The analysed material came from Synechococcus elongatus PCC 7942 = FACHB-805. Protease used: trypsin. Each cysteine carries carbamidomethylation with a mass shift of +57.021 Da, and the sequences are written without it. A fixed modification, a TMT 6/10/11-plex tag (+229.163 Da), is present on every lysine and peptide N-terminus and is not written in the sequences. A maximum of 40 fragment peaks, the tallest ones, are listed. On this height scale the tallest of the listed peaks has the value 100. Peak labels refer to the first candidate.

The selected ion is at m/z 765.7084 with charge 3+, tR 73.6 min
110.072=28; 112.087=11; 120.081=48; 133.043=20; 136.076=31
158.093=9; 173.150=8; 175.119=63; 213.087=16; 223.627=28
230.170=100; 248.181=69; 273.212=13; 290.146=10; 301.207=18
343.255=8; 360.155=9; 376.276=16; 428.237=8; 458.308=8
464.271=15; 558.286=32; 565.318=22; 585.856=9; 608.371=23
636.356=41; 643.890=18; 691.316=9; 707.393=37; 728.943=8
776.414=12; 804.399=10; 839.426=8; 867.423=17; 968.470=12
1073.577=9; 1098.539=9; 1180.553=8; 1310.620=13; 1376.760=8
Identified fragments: 175.119 = y1 +R, 290.146 = y2 +D, 223.627 = y3^2 +R, 558.286 = y8^2, 301.207 = b1 +A, 464.271 = b2 +Y, 565.318 = b3 +T, 636.356 = b4 +A, 707.393 = b5 +A, 867.423 = b6 +C, 968.470 = b7 +T, 1180.553 = b9 +PD, 158.093 = y1-17, 428.237 = y3-18, 691.316 = y5-17, 804.399 = y6-17, 1098.539 = y8-17, 1310.620 = y10-17, 273.212 = a1, 839.426 = a6, 213.087 = internal PD, 360.155 = internal PDF, 112.087 = R-17 immonium, 120.081 = F immonium, 133.043 = C(cam) immonium, 136.076 = Y immonium, 230.170 = tag ion
Suggested sequence: AYTAACTPDFFLFDRDR 99%
Error: +1.8 ppm | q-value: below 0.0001 | Observed mass: 2294.103 Da | Order not fixed by the main ion series: P8-D9, F10-D14